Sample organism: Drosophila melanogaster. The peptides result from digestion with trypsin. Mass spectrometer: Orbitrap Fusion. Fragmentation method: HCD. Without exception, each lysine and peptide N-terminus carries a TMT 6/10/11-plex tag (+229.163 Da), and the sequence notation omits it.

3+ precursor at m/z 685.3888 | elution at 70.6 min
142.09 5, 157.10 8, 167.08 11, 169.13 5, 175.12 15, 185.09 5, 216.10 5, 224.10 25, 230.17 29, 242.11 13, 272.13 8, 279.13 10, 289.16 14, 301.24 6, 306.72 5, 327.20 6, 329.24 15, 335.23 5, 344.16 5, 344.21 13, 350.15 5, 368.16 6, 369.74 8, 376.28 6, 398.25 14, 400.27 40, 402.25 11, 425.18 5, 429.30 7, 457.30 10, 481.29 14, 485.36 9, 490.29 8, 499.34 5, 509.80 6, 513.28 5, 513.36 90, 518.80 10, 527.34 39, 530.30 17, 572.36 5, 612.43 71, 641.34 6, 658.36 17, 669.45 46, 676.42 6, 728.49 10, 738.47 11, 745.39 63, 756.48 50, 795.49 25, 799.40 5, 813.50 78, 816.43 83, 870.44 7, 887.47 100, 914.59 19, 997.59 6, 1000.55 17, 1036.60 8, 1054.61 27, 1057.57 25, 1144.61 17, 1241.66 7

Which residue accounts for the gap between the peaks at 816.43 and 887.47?
Between the peaks lies a gap of 71.04, matching alanine (A), for which the residue mass is 71.04.

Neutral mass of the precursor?
Neutral mass: 2053.145 Da; formula: (m/z − 1.00728) × 3.

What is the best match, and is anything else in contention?
VAIVGSGPSGLAASQQLNR
Probability correct: 0.99

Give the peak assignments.
* 157.10 = int(VG)
* 167.08 = int(PS-18)
* 175.12 = y1
* 185.09 = int(PS)
* 216.10 = int(SQ)
* 224.10 = int(SGP-18)
* 230.17 = whole tag
* 242.11 = int(SGP)
* 272.13 = y2-17
* 289.16 = y2
* 301.24 = a1
* 329.24 = b1
* 344.16 = int(SQQ)
* 400.27 = b2
* 402.25 = y3
* 485.36 = a3
* 513.28 = y4-17
* 513.36 = b3
* 530.30 = y4
* 612.43 = b4
* 641.34 = y5-17
* 658.36 = y5
* 669.45 = b5
* 728.49 = a6
* 738.47 = b6-18
* 745.39 = y6
* 756.48 = b6
* 795.49 = b7-18
* 799.40 = y7-17
* 813.50 = b7
* 816.43 = y7
* 870.44 = y8-17
* 887.47 = y8
* 997.59 = b9
* 1000.55 = y9
* 1036.60 = b10-18
* 1054.61 = b10
* 1057.57 = y10
* 1144.61 = y11
* 1241.66 = y12

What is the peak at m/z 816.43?
m/z 816.43 represents y7, namely the last 7 residues (ASQQLNR), charge 1+.

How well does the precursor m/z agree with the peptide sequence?
-1.8 ppm, based on a calculated m/z of 685.3900.

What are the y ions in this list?
y1, y2, y3, y4, y5, y6, y7, y8, y9, y10, y11 and y12.